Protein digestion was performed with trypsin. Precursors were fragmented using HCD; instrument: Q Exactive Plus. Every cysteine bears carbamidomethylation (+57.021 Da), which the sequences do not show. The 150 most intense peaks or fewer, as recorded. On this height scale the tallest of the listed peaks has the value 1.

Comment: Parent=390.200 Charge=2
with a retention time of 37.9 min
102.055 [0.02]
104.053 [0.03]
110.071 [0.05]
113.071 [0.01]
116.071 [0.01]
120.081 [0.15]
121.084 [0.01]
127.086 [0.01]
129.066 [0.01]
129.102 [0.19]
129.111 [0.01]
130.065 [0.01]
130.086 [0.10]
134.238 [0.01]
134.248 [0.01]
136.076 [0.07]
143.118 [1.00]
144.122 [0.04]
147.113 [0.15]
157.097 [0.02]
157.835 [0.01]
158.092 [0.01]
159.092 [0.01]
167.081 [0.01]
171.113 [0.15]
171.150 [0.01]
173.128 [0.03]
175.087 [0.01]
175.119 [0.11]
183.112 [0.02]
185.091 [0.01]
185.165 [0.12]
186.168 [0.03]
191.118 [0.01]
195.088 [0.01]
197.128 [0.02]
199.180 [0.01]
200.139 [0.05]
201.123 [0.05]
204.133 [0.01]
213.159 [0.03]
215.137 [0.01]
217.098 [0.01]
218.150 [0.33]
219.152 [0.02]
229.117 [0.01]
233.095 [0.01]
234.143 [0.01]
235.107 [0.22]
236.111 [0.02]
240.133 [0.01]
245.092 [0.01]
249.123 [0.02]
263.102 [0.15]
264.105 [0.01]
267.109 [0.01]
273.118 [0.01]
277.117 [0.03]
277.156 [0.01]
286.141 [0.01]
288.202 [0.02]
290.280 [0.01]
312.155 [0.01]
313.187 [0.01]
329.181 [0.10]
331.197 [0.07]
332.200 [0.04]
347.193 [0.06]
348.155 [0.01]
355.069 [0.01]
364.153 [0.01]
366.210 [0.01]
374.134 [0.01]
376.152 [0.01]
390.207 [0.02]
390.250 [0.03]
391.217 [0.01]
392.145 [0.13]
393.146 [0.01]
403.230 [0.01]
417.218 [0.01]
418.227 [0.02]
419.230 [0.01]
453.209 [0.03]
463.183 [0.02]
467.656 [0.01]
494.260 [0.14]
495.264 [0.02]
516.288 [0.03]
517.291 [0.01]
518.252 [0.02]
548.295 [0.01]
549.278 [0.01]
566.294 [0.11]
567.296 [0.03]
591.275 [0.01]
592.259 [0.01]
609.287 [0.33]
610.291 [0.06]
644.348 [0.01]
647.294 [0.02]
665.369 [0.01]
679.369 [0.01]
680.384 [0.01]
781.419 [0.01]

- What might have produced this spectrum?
  1) GLDFEAK (confident)

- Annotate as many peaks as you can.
  102.06 = Imm-E; 120.08 = Imm-F; 121.08 = Imm-F isotope; 129.10 = y1-H2O; 130.09 = y1-NH3; 143.12 = a2; 144.12 = a2 isotope; 147.11 = y1; 171.11 = b2; 200.14 = y2-H2O; 201.12 = y2-NH3; 218.15 = y2; 219.15 = y2 isotope; 229.12 = internal LD; 235.11 = internal DF-CO; 236.11 = internal DF-CO isotope; 249.12 = internal FE-CO; 263.10 = internal DF; 264.11 = internal DF isotope; 277.12 = internal FE; 286.14 = b3; 329.18 = y3-H2O; 347.19 = y3; 348.16 = internal FEA; 374.13 = internal DFE-H2O; 392.15 = internal DFE; 393.15 = internal DFE isotope; 463.18 = internal DFEA; 494.26 = y4; 495.26 = y4 isotope; 591.28 = y5-H2O; 592.26 = y5-NH3; 609.29 = y5; 610.29 = y5 isotope